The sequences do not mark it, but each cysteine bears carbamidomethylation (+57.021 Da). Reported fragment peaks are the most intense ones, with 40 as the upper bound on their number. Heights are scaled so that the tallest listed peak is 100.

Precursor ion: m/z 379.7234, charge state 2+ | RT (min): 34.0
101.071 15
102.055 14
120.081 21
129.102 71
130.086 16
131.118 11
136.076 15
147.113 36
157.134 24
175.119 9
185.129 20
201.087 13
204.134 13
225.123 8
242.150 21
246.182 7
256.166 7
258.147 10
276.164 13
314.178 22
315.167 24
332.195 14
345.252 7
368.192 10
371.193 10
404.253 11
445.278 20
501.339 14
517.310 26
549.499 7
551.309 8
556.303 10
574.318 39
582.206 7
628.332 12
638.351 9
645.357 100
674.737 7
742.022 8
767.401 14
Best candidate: IAEIQGK
Match confidence: almost certain
Not ruled out: none
Modifications: none; Error: -1.5 ppm; Share of listed intensity explained: 68%; Bond coverage: 6 of 6; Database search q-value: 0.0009
Peak identities: 147.11 y1; 204.13 y2; 332.20 y3; 445.28 y4; 574.32 y5; 645.36 y6; 185.13 b2; 129.10 y1-H2O; 130.09 y1-NH3; 315.17 y3-NH3; 556.30 y5-H2O; 628.33 y6-NH3; 314.18 y6-H2O 2+; 157.13 a2; 201.09 internal AE; 242.15 internal IQ; 371.19 internal EIQ; 101.07 Imm-Q; 102.06 Imm-E

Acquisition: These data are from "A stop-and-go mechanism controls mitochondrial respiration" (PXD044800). Sample organism: Saccharomyces cerevisiae. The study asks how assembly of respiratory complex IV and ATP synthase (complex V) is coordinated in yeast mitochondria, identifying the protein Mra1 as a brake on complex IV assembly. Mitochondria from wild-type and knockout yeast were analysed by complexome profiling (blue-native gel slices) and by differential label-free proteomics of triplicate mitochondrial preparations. Sample conditions: material: mitochondria. Digest: trypsin. Instrument for these spectra: Orbitrap Exploris 480.